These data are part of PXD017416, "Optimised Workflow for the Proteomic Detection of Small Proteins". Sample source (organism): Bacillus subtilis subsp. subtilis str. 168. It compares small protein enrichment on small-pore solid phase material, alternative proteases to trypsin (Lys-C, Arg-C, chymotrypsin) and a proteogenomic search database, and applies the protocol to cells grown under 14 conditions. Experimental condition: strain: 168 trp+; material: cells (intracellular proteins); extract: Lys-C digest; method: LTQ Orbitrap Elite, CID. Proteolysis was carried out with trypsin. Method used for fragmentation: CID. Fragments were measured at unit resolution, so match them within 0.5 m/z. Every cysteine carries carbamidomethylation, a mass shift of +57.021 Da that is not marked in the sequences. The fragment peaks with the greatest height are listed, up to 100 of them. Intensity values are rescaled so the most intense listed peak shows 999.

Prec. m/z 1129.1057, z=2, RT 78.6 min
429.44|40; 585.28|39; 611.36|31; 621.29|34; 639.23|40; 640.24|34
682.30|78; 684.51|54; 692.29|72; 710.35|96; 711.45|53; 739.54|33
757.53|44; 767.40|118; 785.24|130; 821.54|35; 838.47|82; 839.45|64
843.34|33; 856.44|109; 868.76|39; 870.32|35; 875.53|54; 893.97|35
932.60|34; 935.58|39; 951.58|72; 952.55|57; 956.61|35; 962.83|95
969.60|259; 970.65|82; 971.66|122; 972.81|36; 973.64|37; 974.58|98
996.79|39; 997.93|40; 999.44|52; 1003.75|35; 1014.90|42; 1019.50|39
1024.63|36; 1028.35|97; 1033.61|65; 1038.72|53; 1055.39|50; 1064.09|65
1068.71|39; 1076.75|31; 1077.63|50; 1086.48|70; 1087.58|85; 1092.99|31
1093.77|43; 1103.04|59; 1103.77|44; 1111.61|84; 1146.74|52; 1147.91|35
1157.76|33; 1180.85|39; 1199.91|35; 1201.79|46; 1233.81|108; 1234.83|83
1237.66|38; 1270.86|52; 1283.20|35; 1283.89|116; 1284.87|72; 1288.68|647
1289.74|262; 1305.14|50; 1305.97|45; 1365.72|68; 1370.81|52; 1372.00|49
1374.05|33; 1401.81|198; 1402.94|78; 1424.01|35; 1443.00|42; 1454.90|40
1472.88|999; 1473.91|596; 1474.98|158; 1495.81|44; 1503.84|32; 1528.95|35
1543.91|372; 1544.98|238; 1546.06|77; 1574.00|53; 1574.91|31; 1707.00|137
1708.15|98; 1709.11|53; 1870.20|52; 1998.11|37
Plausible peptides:
1. NIEEVVTAISNISDQTNLLAL, 0.99
Theoretical neutral mass: 2256.1849 Da
Backbone bonds with an ion: 10 of 20
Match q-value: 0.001
Protein: Methyl-accepting chemotaxis protein McpC (mcpC, P54576)
Location: 470-490
Stretches of unproven order: N1-V5, D14-N17, L18-L21
Matched peaks: y4 (429.44), b5 (585.28), b6 (684.51), a7 (757.53), b7-H2O (767.40), b8-H2O (838.47), b8 (856.44), b9-H2O (951.58), y9-H2O (956.61), b9 (969.60), b9 iso1 (970.65), y9 (974.58), y10 (1087.58), y11 (1201.79), b12 (1283.89), b12 iso1 (1284.87), y12 (1288.68), y12 iso1 (1289.74), b13 (1370.81), b13 iso1 (1372.00), y13 (1401.81), y13 iso1 (1402.94), y14-H2O (1454.90), y14 (1472.88), y14 iso1 (1473.91), y15 (1574.00), y15 iso1 (1574.91)